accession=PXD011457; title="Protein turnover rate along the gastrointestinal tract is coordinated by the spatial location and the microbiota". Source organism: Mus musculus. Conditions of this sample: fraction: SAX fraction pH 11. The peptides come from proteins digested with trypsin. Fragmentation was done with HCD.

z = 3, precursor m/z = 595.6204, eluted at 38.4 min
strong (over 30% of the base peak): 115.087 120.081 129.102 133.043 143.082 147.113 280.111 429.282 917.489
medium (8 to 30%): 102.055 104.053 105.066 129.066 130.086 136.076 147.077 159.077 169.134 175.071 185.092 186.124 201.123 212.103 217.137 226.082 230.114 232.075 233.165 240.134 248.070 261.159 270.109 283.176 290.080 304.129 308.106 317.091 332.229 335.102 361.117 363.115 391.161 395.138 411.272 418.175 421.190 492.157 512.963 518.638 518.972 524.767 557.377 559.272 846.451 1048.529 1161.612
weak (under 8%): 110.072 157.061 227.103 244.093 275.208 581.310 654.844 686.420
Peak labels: 147.113 = y1 | 275.208 = y2 | 332.229 = y3 | 429.282 = y4 | 557.377 = y5 | 686.420 = y6 | 846.451 = y7 | 917.489 = y8 | 1048.529 = y9 | 524.767 = y9^2+ | 1161.612 = y10 | 581.310 = y10^2+ | 654.844 = y11^2+ | 143.082 = b2 | 230.114 = b3 | 129.102 = y1-18 | 130.086 = y1-17 | 411.272 = y4-18 | 212.103 = b3-18 | 115.087 = a2 | 147.077 = internal SS-28 | 157.061 = internal SS-18 | 159.077 = internal AS | 175.071 = internal SS | 186.124 = internal GK | 232.075 = internal AC[+57.0215] | 233.165 = internal FL-28 | 248.070 = internal SC[+57.0215] | 261.159 = internal FL | 280.111 = internal C[+57.0215]F-28 | 283.176 = internal KPG | 290.080 = internal C[+57.0215]E | 308.106 = internal C[+57.0215]F | 317.091 = internal SSC[+57.0215]-18 | 335.102 = internal SSC[+57.0215] | 361.117 = internal AC[+57.0215]E | 363.115 = internal MAC[+57.0215] | 395.138 = internal SC[+57.0215]F | 418.175 = internal C[+57.0215]EK | 421.190 = internal C[+57.0215]FL | 492.157 = internal MAC[+57.0215]E | 102.055 = imm. E | 104.053 = imm. M | 120.081 = imm. F | 133.043 = imm. C(cam)
Peptide call: AASSC[+57.0215]FLMAC[+57.0215]EKPGKK
Conf.: confident, 99%
Close rivals: none close
Mods: carbamidomethylation on C5 and carbamidomethylation on C10; Monoisotopic mass: 1783.8419 Da; Error: -1.4 ppm; Share of listed intensity explained: 83%; Bonds covered: 13 of 15; Measured neutral mass: 1783.839 Da